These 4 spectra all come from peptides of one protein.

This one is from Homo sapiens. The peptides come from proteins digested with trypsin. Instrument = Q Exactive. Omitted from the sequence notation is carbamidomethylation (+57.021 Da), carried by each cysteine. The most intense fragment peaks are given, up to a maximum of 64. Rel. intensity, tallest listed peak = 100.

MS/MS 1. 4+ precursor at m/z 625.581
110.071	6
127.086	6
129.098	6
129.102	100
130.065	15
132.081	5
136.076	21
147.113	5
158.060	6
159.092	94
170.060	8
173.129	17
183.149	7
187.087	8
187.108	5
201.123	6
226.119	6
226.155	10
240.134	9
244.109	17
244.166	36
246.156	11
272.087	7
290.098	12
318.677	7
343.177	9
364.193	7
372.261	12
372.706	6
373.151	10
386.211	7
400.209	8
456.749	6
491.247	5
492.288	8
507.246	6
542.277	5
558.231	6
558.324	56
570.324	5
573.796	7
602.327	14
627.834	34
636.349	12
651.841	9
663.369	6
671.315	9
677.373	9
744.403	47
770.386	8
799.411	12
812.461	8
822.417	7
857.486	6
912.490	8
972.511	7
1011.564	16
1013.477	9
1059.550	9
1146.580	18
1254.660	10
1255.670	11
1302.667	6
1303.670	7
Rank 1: LKEGAHYLVWGVSSDLWGEKPK
How sure: confident, 99%
Labelled peaks: immonium H 110.071, y_1-H2O 129.102, immonium Y 136.076, y_1 147.113, immonium W 159.092, VS internal 187.108, y_2-H2O 226.155, WG internal 244.109, y_2 244.166, SSD-H2O internal 272.087, SSD internal 290.098, b_6^2+ 318.677, VWG internal 343.177, y_6-NH3^2+ 364.193, y_3 372.261, y_6^2+ 372.706, WGE internal 373.151, b_7^2+ 400.209, b_8^2+ 456.749, y_5 558.324, y_10^2+ 573.796, b_11^2+ 627.834, b_6 636.349, y_12^2+ 651.841, b_12^2+ 677.373, y_6 744.403, b_7 799.411, y_7 857.486, b_8 912.490, y_8 972.511, b_9 1011.564, y_9 1059.550, y_10 1146.580, b_11 1254.660, b_11 13C 1255.670, y_12 1302.667, y_12 13C 1303.670

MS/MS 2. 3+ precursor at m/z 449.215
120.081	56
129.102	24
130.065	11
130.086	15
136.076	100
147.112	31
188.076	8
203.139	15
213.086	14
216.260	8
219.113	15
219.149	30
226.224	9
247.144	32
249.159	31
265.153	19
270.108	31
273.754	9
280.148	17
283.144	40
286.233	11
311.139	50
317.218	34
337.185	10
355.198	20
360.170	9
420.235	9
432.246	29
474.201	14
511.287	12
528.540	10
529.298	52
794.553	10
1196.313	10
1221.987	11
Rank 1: FYYIDDPDGLK
How sure: confident, 99%
Labelled peaks: immonium F 120.081, y_1-H2O 129.102, y_1-NH3 130.086, immonium Y 136.076, y_1 147.112, DP internal 213.086, y_5^2+ 265.153, PDG internal 270.108, a_2 283.144, b_2 311.139, y_3 317.218, y_4 432.246, b_3 474.201, y_5-H2O 511.287, y_5 529.298

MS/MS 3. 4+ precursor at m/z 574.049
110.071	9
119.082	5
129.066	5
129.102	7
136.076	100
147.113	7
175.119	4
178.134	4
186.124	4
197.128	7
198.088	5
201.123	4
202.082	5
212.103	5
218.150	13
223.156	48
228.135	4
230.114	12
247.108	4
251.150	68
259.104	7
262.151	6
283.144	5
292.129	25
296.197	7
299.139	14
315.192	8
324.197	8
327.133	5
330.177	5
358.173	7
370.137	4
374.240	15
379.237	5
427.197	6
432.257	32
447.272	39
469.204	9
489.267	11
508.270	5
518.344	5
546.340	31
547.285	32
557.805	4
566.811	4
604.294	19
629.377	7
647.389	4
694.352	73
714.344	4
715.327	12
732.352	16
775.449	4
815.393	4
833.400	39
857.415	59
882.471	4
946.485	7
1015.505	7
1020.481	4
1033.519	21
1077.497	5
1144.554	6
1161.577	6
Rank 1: HIPVVTQGSNVQSLTQDDGVAK
How sure: confident, 99%
Labelled peaks: immonium H 110.071, y_1-H2O 129.102, y_1 147.113, PV internal 197.128, y_2-NH3 201.123, SN internal 202.082, TQ-H2O internal 212.103, y_2 218.150, a_2 223.156, VQ internal 228.135, TQ internal 230.114, b_2 251.150, GSN internal 259.104, PVV internal 296.197, b_6-H2O^2+ 315.192, b_6^2+ 324.197, GSNV internal 358.173, y_4 374.240, b_4 447.272, y_5 489.267, b_10-H2O^2+ 508.270, a_5 518.344, b_5 546.340, b_11-H2O^2+ 557.805, b_11^2+ 566.811, y_6 604.294, b_6-H2O 629.377, b_6 647.389, y_7-H2O 714.344, y_7-NH3 715.327, y_7 732.352, b_7 775.449, y_8-H2O 815.393, y_8 833.400, y_9 946.485, y_10-H2O 1015.505, y_10 1033.519, y_11-NH3 1144.554, y_11 1161.577
Likely interfering peptide: AGYYFDGISR, charge 2, m/z 574.77; its peaks: b_2 129.066, y_1 175.119, y_2 262.151, b_3 292.129, y_4 432.257, y_5 547.285, y_6 694.352, y_7 857.415, y_8 1020.481, y_9 1077.497

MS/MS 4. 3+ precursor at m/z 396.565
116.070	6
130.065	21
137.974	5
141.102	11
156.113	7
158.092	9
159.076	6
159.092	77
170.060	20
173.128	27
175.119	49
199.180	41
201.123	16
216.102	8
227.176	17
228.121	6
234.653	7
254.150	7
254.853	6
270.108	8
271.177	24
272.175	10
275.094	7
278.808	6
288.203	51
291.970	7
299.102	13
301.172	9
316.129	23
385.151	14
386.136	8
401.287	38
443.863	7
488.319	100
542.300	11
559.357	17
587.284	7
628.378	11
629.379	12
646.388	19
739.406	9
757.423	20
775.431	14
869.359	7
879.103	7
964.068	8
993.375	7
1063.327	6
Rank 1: ILWESASLLR
How sure: confident, 99%
Labelled peaks: y_1-NH3 158.092, SA internal 159.076, immonium W 159.092, SL-CO internal 173.128, y_1 175.119, a_2 199.180, SL internal 201.123, b_2 227.176, y_2-NH3 271.177, y_2 288.203, WE internal 316.129, y_3 401.287, y_4 488.319, b_4 542.300, y_5 559.357, y_6-H2O 628.378, y_6 646.388, y_7-H2O 757.423, y_7 775.431

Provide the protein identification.
Complement C3 (C3, Q2UVX4, Bos taurus).